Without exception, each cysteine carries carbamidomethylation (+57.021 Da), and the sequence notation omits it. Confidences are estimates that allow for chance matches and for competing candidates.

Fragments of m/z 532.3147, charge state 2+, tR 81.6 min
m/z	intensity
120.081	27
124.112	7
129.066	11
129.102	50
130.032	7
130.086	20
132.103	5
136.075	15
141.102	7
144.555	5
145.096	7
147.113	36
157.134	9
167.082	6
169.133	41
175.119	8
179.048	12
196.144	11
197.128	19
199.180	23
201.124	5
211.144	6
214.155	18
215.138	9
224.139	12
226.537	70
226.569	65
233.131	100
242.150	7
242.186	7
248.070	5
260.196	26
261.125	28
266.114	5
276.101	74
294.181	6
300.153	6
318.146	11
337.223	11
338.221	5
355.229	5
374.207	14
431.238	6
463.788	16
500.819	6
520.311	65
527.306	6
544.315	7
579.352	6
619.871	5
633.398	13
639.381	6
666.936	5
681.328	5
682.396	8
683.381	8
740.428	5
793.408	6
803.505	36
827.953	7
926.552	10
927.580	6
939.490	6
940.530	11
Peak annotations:
a2: 233.13
y4: 520.31
y1-H2O: 129.10
y1: 147.11
y7: 803.51
b2: 261.13
y2: 260.20
y1-NH3: 130.09
b2-CH4SO: 197.13
imm(Y): 136.08
int. LPY: 374.21
y5: 633.40
b3: 318.15
y2-H2O: 242.19
b5: 544.32
b4: 431.24
b7-CH4SO: 740.43
Top hit: M(+15.99)IGLLPYLK [0.99]
Modified residues: oxidation on M1 | Elemental formula: C51H86N10O12S | Intensity explained: 43% | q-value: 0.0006 | Protein's organism: Fervidobacterium changbaicum | Precursor neutral mass: 1062.615 Da | Residues whose order the peaks leave open: M1-I2, P6-Y7

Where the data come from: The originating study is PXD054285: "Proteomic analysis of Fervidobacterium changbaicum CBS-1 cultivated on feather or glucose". The sample derives from Fervidobacterium changbaicum. Sample details: strain: CBS-1; genome: CP026721. Digest: trypsin. Run on Orbitrap Exploris 480.